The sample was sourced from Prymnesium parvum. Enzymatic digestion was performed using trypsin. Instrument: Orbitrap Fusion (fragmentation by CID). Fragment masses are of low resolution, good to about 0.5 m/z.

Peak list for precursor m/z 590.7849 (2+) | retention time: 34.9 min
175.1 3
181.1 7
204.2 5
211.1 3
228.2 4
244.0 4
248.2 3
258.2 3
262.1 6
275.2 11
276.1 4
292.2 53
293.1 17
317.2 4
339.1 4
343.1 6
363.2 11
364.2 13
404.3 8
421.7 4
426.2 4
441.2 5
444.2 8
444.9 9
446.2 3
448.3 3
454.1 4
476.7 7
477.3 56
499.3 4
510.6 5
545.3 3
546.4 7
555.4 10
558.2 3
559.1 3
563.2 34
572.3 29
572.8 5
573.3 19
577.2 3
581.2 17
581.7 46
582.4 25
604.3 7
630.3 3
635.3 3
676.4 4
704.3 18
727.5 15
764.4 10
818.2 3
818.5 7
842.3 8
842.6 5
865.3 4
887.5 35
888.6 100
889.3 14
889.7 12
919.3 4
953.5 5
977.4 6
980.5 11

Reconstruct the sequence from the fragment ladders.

The precursor m/z of 590.7849 at charge 2+ translates to a neutral mass of 1179.555 Da.

y ions read from the C-terminal end; the starting point is water plus a proton (19.018):
y1 175.1: +156.1 = R
y2 262.1: +87.0 = S
y3 363.2: +101.1 = T
y4 477.3: +114.1 = N
y6 727.5: +250.2 = a gap, perhaps H + L/I, or S + Y
y7 842.3: +114.8 = D
Delta mass, final y ion to intact peptide (MH+): 338.3 = residues left unassigned

b ladder as read from the N-terminus, with a proton (1.007) as the base:
b2 211.1: +210.1 = a gap, perhaps L/I + P
b3 339.1: +128.0 = K/Q
b4 454.1: +115.0 = D
b6 704.3: +250.2 = a gap, perhaps H + L/I, or S + Y
b7 818.5: +114.2 = N
b8 919.3: +100.8 = T
Subtract the last b ion from the whole peptide (MH+, less water): 243.3 = a gap, perhaps D + K/Q, or E + N, or G + W, or R + S

Sequence with mass gaps: {210.1}(K/Q)D{250.2}NTSR.

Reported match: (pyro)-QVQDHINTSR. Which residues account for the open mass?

210.1 Da is (pyro)-QV, whose residues add up to 210.100.
250.2 Da is HI, whose residues add up to 250.143.
The whole peptide comes to 1179.563 Da, against 1179.555 measured.

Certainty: confident
Labelled peaks:
* 175.1 = y1
* 262.1 = y2
* 363.2 = y3
* 477.3 = y4
* 727.5 = y6
* 364.2 = y6(2+)
* 842.3 = y7
* 421.7 = y7(2+)
* 211.1 = b2
* 339.1 = b3
* 454.1 = b4
* 704.3 = b6
* 818.5 = b7
* 919.3 = b8
* 572.3 = y5-18
* 953.5 = y8-17
* 426.2 = a4
* 581.7 = precursor-18(2+)